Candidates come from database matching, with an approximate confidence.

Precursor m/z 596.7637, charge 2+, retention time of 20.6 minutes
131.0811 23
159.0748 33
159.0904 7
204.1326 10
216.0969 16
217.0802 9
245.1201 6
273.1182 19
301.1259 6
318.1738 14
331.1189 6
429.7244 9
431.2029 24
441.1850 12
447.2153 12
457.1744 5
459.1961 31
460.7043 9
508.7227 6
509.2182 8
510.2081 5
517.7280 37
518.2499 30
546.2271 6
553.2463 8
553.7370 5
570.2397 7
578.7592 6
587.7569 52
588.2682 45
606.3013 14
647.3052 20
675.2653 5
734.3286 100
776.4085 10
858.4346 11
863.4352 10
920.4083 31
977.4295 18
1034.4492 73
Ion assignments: 204.1326 is y2; 318.1738 is y3; 447.2153 is y4; 518.2499 is y5; 647.3052 is y6; 734.3286 is y7; 920.4083 is y8; 460.7043 is y8++; 977.4295 is y9; 1034.4492 is y10; 517.7280 is y10++; 553.2463 is y11++; 159.0748 is b2; 216.0969 is b3; 273.1182 is b4; 459.1961 is b5; 546.2271 is b6; 675.2653 is b7; 508.7227 is y10-H2O++; 509.2182 is y10-NH3++; 441.1850 is b5-H2O; 131.0811 is a2; 431.2029 is a5; 587.7569 is precursor-H2O++; 217.0802 is SE internal; 301.1259 is GGW internal; 159.0904 is Imm-W
Interpretation: SAGGWSEAENGK 0.99
Modifications: none
Formula: C49H73N15O20
Monoisotopic mass: 1191.5156 Da
Error: -2.3 ppm
Share of listed intensity explained: 81%

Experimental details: Recorded for this sample: run type: standard. Fragmentation mode: HCD. These are synthetic peptides, not a digest.